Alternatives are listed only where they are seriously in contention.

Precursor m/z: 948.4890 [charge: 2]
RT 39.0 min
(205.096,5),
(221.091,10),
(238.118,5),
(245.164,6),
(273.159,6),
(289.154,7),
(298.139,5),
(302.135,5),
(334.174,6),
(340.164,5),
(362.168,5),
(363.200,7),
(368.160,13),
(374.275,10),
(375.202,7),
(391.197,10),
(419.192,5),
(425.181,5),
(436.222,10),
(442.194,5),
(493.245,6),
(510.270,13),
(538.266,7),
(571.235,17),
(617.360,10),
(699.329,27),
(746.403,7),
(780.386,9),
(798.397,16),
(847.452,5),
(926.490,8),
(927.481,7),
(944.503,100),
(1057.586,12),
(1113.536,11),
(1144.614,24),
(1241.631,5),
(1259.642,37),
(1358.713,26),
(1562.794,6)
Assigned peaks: GF internal = 205.096; YG internal = 221.091; VDS internal = 302.135; b3 = 334.174; FVD internal = 362.168; a4 = 363.200; YGF internal = 368.160; y3 = 374.275; b4 = 391.197; GFVD internal = 419.192; PTEN internal = 442.194; a5 = 510.270; b5 = 538.266; PTENE internal = 571.235; y5 = 617.360; PTENEK internal = 699.329; y6 = 746.403; y7 = 847.452; y8-18 = 926.490; y8-17 = 927.481; y8 = 944.503; y9 = 1057.586; y10 = 1144.614; y11-18 = 1241.631; y11 = 1259.642; y12 = 1358.713; y14 = 1562.794
Potential peptides: {"GLYGFVDSLPTENEKVK": 0.99}
Mods: none
Elemental formula: C86H134N20O28
Precursor mass error: -2.2 ppm
Bonds covered: 11 of 16
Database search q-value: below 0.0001
Protein's organism: Flavobacterium johnsoniae
Measured neutral mass: 1894.963 Da
Residues the ladder does not order: G1-Y3, N13-E14, K15-K17

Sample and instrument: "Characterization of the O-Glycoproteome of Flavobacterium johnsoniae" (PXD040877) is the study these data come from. Sample from Flavobacterium johnsoniae UW101. The digest was prepared with trypsin. Spectrometer: Orbitrap Fusion Lumos.